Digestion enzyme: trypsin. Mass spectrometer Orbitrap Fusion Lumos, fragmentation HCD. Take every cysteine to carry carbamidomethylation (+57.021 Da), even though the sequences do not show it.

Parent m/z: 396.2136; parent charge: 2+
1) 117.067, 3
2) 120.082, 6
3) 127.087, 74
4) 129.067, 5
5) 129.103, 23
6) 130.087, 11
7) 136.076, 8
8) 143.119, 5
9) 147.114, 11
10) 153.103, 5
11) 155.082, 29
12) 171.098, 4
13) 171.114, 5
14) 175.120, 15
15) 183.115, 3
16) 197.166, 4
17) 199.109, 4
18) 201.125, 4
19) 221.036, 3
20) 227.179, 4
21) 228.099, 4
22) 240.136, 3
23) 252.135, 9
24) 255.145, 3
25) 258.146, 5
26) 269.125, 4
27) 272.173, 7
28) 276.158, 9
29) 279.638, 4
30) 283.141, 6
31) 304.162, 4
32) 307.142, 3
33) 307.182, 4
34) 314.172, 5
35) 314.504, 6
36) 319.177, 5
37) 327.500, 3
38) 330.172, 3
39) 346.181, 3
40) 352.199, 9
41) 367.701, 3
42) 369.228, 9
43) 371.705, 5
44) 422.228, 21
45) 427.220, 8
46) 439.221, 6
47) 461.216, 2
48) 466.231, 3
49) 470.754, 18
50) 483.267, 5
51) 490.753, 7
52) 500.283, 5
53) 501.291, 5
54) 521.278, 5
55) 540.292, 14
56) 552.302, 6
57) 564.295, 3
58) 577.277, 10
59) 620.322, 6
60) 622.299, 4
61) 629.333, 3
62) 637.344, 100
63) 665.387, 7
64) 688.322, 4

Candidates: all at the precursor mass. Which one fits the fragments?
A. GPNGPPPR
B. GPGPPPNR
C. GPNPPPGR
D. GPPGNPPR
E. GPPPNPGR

Best fit: D
Matches among the b and y ions: 8 for A, 6 for B, 6 for C, 10 for D and 7 for E.

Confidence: 0.99
Marked peaks: {"y6": 637.344, "a2": 127.087, "b2": 155.082, "y1": 175.120, "y5": 540.292, "b3": 252.135, "y3-NH3": 352.199, "y3": 369.228, "y2": 272.173, "y6-NH3": 620.322, "y4": 483.267, "y6++": 319.177, "internal PGN": 269.125, "y7++": 367.701, "y2-NH3": 255.145}